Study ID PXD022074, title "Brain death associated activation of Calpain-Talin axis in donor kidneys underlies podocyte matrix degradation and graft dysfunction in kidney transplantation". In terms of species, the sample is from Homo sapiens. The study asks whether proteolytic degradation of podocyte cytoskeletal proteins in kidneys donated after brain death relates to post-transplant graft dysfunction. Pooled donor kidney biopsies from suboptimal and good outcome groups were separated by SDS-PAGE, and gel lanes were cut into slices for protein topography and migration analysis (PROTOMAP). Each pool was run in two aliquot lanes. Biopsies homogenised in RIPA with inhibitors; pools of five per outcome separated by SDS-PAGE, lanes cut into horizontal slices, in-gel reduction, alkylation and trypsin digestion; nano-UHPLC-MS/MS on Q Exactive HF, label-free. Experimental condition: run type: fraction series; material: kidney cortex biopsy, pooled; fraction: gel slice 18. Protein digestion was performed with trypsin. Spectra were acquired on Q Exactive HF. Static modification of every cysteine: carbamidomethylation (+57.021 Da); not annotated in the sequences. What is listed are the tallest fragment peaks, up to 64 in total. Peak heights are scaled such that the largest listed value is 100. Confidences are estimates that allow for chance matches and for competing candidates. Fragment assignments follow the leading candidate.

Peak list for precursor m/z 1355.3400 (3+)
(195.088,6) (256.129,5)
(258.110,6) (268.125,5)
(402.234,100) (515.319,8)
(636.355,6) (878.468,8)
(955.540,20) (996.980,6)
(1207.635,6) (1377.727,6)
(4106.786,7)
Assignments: y4 at 402.234 | y5 at 515.319 | y9 at 955.540 | b2 at 195.088 | b7 at 636.355 | b9 at 878.468 | b12 at 1207.635 | b14 at 1377.727 | internal PGT at 256.129 | internal QE at 258.110
Possible identities:
1. GHSVVGVEISELGIQEFFTEQNLSYSEEPITEIPGTK: 60%
2. anything else: 40%